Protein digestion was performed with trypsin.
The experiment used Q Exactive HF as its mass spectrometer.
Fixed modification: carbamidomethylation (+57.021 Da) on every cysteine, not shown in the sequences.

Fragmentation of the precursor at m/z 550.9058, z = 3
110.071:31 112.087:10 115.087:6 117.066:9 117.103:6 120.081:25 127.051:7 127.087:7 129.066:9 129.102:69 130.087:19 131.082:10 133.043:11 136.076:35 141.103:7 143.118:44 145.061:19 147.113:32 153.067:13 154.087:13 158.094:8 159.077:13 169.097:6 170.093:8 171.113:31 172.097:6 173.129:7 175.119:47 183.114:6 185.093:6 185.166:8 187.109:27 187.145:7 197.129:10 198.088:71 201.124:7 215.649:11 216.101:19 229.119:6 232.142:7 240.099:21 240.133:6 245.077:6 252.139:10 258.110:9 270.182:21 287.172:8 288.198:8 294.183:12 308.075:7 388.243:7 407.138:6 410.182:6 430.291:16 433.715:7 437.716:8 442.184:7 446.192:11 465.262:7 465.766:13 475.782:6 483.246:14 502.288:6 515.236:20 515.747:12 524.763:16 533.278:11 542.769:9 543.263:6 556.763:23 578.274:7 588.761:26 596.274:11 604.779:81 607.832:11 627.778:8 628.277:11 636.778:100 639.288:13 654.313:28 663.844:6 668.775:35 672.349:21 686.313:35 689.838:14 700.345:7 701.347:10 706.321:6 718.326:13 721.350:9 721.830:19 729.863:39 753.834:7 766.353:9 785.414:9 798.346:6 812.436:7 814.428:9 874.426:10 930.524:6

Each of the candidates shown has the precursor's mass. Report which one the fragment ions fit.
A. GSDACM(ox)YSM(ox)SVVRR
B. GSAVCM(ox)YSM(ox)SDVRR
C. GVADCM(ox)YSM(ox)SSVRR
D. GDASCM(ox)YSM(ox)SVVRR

It's B: GSAVCM(ox)YSM(ox)SDVRR.

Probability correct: 99%
Explained peaks: y1 +R = 175.119, y3 +VR = 430.291, y3^2+ = 215.649, y7^2+ = 433.715, y8^2+ +Y = 515.236, y9^2+ +M(ox) = 588.761, y10^2+ +C = 668.775, y12^2+ +AV = 753.834, b2 +GS = 145.061, b3 +A = 216.101, y1-NH3 = 158.094, y8-CH4SO^2+ = 483.246, y9-CH4SO^2+ = 556.763, y10-CH4SO^2+ = 636.778, y12-CH4SO^2+ = 721.830, b2-H2O = 127.051, b3-H2O = 198.088, a2 = 117.066, R-NH3 immonium = 112.087, C(cam) immonium = 133.043, Y immonium = 136.076